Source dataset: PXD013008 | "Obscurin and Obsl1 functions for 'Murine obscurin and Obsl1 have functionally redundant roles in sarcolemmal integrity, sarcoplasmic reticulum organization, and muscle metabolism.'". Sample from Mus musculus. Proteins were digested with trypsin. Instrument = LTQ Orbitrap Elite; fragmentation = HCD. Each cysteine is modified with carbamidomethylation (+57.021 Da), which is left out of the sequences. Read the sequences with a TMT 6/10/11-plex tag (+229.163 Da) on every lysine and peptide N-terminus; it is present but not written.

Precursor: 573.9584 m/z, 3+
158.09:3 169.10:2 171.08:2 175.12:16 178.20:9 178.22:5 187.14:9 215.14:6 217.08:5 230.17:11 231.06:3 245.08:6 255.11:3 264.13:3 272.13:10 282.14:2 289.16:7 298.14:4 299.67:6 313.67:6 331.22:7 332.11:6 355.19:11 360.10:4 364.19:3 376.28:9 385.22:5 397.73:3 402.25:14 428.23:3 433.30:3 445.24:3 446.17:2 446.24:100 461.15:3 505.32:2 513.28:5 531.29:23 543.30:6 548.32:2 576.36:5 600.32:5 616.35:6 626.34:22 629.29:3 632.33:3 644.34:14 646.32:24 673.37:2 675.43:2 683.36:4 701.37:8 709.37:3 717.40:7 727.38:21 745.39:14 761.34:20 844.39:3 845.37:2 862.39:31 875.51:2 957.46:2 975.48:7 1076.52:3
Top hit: TDPTTLTDDEINR
How sure: firm, 99%
Modified residues: only the fixed ones
Formula: C68[13C]4H119N18[15N]O29
Monoisotopic mass: 1718.8526 Da
Precursor mass error: +0.5 ppm
Share of listed intensity explained: 79%
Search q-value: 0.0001
Protein: C-1-tetrahydrofolate synthase, cytoplasmic (Mthfd1, Q922D8)
Organism: Mus musculus
Observed mass: 1718.853 Da
Residues whose order the peaks leave open: none
What each peak is: y1-17 (158.09); y1 (175.12); int(TL-28) (187.14); int(TL) (215.14); int(TD) (217.08); tag ion (230.17); int(DD) (231.06); int(DE) (245.08); y2-17 (272.13); y2 (289.16); b1 (331.22); int(TDD) (332.11); int(DDE) (360.10); y3-17 (385.22); y3 (402.25); b2-18 (428.23); b2 (446.24); int(TDDE) (461.15); y4-18 (513.28); y4 (531.29); b3 (543.30); a4 (616.35); b4-18 (626.34); y5-17 (629.29); b4 (644.34); y5 (646.32); a5 (717.40); b5-18 (727.38); b5 (745.39); y6 (761.34); y7-18 (844.39); y7-17 (845.37); y7 (862.39); y8-18 (957.46); y8 (975.48); y9 (1076.52)